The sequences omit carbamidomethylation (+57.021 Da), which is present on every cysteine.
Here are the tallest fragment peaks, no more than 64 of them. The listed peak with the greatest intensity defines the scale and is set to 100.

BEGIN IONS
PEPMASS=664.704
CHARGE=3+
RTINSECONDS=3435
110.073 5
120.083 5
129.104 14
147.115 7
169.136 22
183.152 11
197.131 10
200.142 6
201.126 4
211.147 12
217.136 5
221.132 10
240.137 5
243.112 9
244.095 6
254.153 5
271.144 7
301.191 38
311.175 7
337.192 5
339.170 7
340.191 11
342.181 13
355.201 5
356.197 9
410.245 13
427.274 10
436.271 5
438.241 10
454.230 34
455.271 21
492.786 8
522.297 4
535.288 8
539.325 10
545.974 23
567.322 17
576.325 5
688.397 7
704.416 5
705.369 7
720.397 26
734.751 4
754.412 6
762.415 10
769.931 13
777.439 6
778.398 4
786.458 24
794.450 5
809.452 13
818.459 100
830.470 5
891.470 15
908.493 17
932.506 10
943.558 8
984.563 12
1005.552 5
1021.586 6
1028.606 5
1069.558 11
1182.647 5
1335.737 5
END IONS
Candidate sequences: {"ENIPVGTVIHNIEM[Oxidation]KPGK": "99%"}
Elemental formula: C87H146N24O27S
Calculated monoisotopic mass: 1991.0510 Da
Matched intensity: 47%
Bond coverage: 12 of 17
Observed mass: 1991.090 Da
Specificity: one end was not made by the enzyme
Residues whose order the peaks leave open: E1-N2, G6-V8, M14-K15, P16-G17
Identified fragments:
- y7, 818.46
- y3, 301.19
- b4, 454.23
- y13++, 720.40
- y15+++, 545.97
- y1-H2O, 129.10
- y14++, 769.93
- y15-H2O++, 809.45
- y9, 1069.56
- y8, 932.51
- y9++, 535.29
- b3-H2O, 339.17
- y1, 147.12
- y13-CH4SO++, 688.40
- y6, 705.37
- b2, 244.10
- int PVGT, 355.20
- y10, 1182.65
- int PVG, 254.15
- imm(H), 110.07
- y5, 576.33

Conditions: Proteins were digested with trypsin. Tandem mass spectra were obtained on Q Exactive HF-X by means of HCD fragmentation.